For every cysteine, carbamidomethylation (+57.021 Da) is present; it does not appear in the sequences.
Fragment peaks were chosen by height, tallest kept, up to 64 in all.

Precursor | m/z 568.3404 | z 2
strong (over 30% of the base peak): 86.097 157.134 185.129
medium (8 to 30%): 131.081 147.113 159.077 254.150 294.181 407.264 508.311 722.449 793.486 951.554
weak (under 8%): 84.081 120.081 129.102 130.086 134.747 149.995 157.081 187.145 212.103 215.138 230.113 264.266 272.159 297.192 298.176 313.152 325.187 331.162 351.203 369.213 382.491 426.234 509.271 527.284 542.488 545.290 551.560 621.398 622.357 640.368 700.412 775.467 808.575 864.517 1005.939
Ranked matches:
* ALSAATLTLFK [confident, 99%]
Elemental formula: C53H90N12O15
Monoisotopic mass: 1134.6649 Da
Mass error: +1.2 ppm
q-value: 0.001
Observed mass: 1134.666 Da
Residues the ladder does not order: A1-L2
Annotated peaks: y1 (147.113), y2 (294.181), y3 (407.264), y4 (508.311), y5 (621.398), y6 (722.449), y7 (793.486), y8 (864.517), y9 (951.554), b2 (185.129), b3 (272.159), y1-H2O (129.102), y1-NH3 (130.086), y7-H2O (775.467), b3-H2O (254.150), b4-H2O (325.187), a2 (157.134), internal SA-CO (131.081), internal SA (159.077), internal TL-CO (187.145), internal SAA-H2O (212.103), internal TL (215.138), internal SAA (230.113), internal SAAT (331.162), imm(K-NH3) (84.081), imm(L/I) (86.097), imm(F) (120.081)

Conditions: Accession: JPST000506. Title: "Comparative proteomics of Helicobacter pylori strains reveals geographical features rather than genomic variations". The sample: organism: Helicobacter pylori. The digestion used trypsin.